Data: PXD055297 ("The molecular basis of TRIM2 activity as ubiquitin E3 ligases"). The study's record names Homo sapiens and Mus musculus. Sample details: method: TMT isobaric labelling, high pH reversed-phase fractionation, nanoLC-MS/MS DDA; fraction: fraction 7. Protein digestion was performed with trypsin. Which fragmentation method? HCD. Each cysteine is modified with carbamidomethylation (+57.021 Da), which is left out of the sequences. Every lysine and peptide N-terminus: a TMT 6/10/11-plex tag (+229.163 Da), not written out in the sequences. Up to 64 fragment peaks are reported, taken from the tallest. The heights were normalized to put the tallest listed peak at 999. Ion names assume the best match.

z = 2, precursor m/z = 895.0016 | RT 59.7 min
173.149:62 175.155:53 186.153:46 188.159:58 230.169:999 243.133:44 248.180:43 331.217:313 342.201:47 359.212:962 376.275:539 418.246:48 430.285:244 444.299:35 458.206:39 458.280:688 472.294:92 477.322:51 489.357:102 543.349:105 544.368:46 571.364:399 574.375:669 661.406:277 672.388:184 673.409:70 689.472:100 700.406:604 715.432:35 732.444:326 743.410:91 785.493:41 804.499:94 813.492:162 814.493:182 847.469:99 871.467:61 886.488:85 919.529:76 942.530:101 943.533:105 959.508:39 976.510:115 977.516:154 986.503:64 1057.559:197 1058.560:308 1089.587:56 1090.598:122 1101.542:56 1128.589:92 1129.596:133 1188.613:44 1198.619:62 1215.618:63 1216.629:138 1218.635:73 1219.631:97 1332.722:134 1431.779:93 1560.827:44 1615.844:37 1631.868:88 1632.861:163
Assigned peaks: 230.169: cleaved tag | 243.133: internal-IE | 331.217: a1 | 342.201: internal-VIE | 359.212: b1 | 376.275: y1 | 430.285: a2 | 458.280: b2 | 477.322: y2 | 571.364: b3 | 574.375: y3 | 661.406: y4 | 700.406: b4 | 732.444: y5 | 785.493: a5 | 813.492: b5 | 847.469: y6 | 886.488: precursor-NH3^2 | 942.530: b6 | 943.533: b6 iso1 | 976.510: y7 | 1057.559: b7 | 1089.587: y8 | 1128.589: b8 | 1215.618: b9 | 1218.635: y9 | 1219.631: y9 iso1
Interpretation: EVIEIEDASPTK
Confidence: high, 99%
Chemical formula: C73[13C]8H135N15[15N]2O27
Calculated mass: 1787.9922 Da
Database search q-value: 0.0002
Measured neutral mass: 1787.989 Da
Residues the ladder does not order: none
Likely co-fragmented peptide: ELAEAQDDSILK, charge 2, m/z 895.50; its peaks: 472.294: b2 | 489.357: y2 | 689.472: y4 | 743.410: b5 | 804.499: y5 | 871.467: b6 | 919.529: y6 | 986.503: b7 | 1431.779: y11